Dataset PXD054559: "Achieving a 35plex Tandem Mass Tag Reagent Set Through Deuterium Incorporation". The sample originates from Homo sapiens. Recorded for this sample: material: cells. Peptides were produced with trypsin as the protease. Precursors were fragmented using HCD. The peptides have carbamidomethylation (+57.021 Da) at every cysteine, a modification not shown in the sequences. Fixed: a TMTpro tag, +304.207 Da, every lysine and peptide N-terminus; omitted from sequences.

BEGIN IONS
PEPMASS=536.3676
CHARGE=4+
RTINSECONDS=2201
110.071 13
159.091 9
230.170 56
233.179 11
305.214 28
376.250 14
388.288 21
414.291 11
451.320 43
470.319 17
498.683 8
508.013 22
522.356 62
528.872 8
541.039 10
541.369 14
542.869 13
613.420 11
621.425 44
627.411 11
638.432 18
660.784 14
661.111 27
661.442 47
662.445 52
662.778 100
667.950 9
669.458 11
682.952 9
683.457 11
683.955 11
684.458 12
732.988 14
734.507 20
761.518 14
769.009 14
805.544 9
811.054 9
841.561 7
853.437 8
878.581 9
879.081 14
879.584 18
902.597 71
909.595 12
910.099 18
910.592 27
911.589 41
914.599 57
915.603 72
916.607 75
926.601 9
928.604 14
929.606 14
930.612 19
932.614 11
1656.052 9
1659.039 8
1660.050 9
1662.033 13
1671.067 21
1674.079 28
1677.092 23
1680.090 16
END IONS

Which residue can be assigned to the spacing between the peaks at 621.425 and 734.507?
Measured gap 113.082 versus residue mass 113.084: a match to leucine or isoleucine (L/I).

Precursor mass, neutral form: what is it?
The value is 2141.441 Da, the product of (m/z − 1.00728) and 4.

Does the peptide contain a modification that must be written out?
Modifications to report: none.

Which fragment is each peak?
451.320 y1, 522.356 y2, 621.425 y3, 734.507 y4, 805.544 y5, 902.597 y6, 667.950 y7 2+, 376.250 b1, 414.291 b3 3+, 669.458 b4 2+, 470.319 b5 3+, 761.518 b6 2+, 508.013 b6 3+, 811.054 b7 2+, 541.039 b7 3+, 305.214 tag ion, 541.369 b7 3+ isotope

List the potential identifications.
AKKPALVAK
Estimated confidence: confident, 99%

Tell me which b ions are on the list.
b1, b3, b4, b5, b6 and b7.

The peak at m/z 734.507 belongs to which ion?
m/z 734.507, ion y4, the last 4 residues (LVAK), charge 1+.

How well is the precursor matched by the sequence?
Theoretical m/z = 536.3674, thus error = +0.3 ppm.

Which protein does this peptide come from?
Elongation factor 1-delta (EEF1D, P29692), residues 187 to 195; the same sequence is also encoded elsewhere (other genes: 1).